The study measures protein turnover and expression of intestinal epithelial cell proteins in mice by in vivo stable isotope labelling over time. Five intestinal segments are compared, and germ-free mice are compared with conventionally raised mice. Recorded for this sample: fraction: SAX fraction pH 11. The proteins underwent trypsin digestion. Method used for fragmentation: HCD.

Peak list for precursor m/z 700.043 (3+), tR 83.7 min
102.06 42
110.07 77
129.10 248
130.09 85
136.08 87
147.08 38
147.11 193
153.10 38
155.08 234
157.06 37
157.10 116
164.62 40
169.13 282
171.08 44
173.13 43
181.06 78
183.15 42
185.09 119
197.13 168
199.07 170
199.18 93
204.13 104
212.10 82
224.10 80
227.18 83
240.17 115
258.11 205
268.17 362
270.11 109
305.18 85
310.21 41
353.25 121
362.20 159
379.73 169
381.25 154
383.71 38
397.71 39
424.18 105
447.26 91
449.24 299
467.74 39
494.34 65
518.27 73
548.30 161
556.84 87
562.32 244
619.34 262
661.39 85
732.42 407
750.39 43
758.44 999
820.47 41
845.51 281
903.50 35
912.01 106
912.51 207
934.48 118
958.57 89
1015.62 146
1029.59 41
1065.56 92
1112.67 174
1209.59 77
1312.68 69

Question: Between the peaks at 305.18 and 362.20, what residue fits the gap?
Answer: The peaks are 57.02 apart, matching glycine (G) with residue mass 57.02.

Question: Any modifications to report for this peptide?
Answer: Modifications to report: none.

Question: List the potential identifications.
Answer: SSTPSPERQVASIPVLSGGTK, secure, 99%

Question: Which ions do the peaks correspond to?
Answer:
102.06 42 imm. E
110.07 77 ?
129.10 248 y1-H2O
130.09 85 y1-NH3
136.08 87 ?
147.08 38 a2
147.11 193 y1
153.10 38 ?
155.08 234 ?
157.06 37 b2-H2O
157.10 116 ?
164.62 40 ?
169.13 282 ?
171.08 44 ?
173.13 43 ?
181.06 78 ?
183.15 42 ?
185.09 119 ?
197.13 168 ?
199.07 170 ?
199.18 93 ?
204.13 104 ?
212.10 82 ?
224.10 80 ?
227.18 83 ?
240.17 115 ?
258.11 205 b3-H2O
268.17 362 ?
270.11 109 ?
305.18 85 y3
310.21 41 IPV internal
353.25 121 ?
362.20 159 y4
379.73 169 y8++
381.25 154 ?
383.71 38 ?
397.71 39 ?
424.18 105 ?
447.26 91 ?
449.24 299 y5
467.74 39 ?
494.34 65 ?
518.27 73 ?
548.30 161 ?
556.84 87 ?
562.32 244 y6
619.34 262 ?
661.39 85 y7
732.42 407 ?
750.39 43 ?
758.44 999 y8
820.47 41 ?
845.51 281 ?
903.50 35 y18-NH3++
912.01 106 y18++
912.51 207 y18++ 13C
934.48 118 ?
958.57 89 ?
1015.62 146 ?
1029.59 41 y11
1065.56 92 ?
1112.67 174 ?
1209.59 77 b12-H2O
1312.68 69 ?

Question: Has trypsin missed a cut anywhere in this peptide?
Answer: Yes; the enzyme missed 1, after R8.

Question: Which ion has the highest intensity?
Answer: m/z 758.44 is labelled y8, which refers to the last 8 residues (PVLSGGTK), charge 1+.

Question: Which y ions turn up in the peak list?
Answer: y1, y3, y4, y5, y6, y7, y8, y11 and y18.

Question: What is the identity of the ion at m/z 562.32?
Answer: That's y6 at m/z 562.32, in other words the last 6 residues (LSGGTK), charge 1+.